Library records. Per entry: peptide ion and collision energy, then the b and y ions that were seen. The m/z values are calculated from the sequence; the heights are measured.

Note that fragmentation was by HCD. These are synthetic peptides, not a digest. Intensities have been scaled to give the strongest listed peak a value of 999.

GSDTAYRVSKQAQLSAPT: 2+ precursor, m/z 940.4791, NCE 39
145.061:60 = b2
217.118:999 = y2
260.088:70 = b3
288.155:80 = y3
361.135:90 = b4
432.173:80 = b5
595.236:20 = b6
597.299:80 = b11²⁺
632.818:60 = b12²⁺
696.847:20 = b13²⁺
751.337:200 = b7
850.405:70 = b8
937.437:140 = b9
1065.532:120 = b10
1193.591:50 = b11
1264.628:50 = b12
1392.687:30 = b13
1592.803:20 = b15
1663.840:10 = b16

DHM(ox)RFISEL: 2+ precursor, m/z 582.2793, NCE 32
132.102:340 = y1
253.093:999 = b2
261.145:60 = y2
278.618:100 = b4²⁺
348.177:130 = y3
352.153:470 = b5²⁺
400.129:50 = b3
408.695:340 = b6²⁺
452.211:380 = b7²⁺
516.732:360 = b8²⁺
524.766:170 = y8²⁺
556.230:100 = b4
703.298:250 = b5
764.430:230 = y6
816.382:320 = b6
903.414:120 = b7
911.466:330 = y7
1032.457:140 = b8

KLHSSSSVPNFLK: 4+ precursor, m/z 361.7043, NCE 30
147.113:749 = y1
204.136:47 = y3²⁺
233.642:62 = b4²⁺
242.186:140 = b2
260.197:562 = y2
261.158:62 = y4²⁺
277.158:140 = b5²⁺
309.684:827 = y5²⁺
320.674:281 = b6²⁺
364.190:905 = b7²⁺
379.245:156 = b3
407.265:515 = y3
413.725:140 = b8²⁺
466.277:94 = b4
521.308:640 = y4
553.309:109 = b5
618.361:999 = y5
640.341:172 = b6
727.373:500 = b7
826.442:109 = b8

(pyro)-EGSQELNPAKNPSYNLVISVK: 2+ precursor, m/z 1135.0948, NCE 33
147.113:220 = y1
246.181:190 = y2
256.093:30 = b3
333.213:490 = y3
384.151:440 = b4
446.297:370 = y4
513.194:999 = b5
545.366:100 = y5
626.278:270 = b6
658.450:50 = y6
667.820:50 = b13²⁺
740.321:230 = b7
765.438:110 = y14²⁺
772.493:50 = y7
837.374:50 = b8
862.916:360 = b16²⁺
908.411:80 = b9
1036.506:70 = b10
1119.641:340 = y10
1150.549:310 = b11
1233.684:160 = y11
1334.634:70 = b13
1361.779:70 = y12
1529.869:200 = y14
1611.740:70 = b15

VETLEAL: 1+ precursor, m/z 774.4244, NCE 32
132.102:170 = y1
203.139:50 = y2
229.118:829 = b2
330.166:999 = b3
332.182:90 = y3
443.250:130 = b4
572.293:110 = b5
643.330:60 = b6

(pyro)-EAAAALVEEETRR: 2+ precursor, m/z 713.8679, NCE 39
175.119:440 = y1
254.114:340 = b3
325.151:999 = b4
396.188:789 = b5
432.268:60 = y3
459.736:40 = y7²⁺
509.272:160 = b6
516.278:70 = y8²⁺
551.796:60 = y9²⁺
561.310:40 = y4
587.315:40 = y10²⁺
608.340:30 = b7
622.833:50 = y11²⁺
690.353:50 = y5
819.396:70 = y6
918.464:80 = y7
1031.548:60 = y8
1102.585:20 = y9
1252.617:30 = b12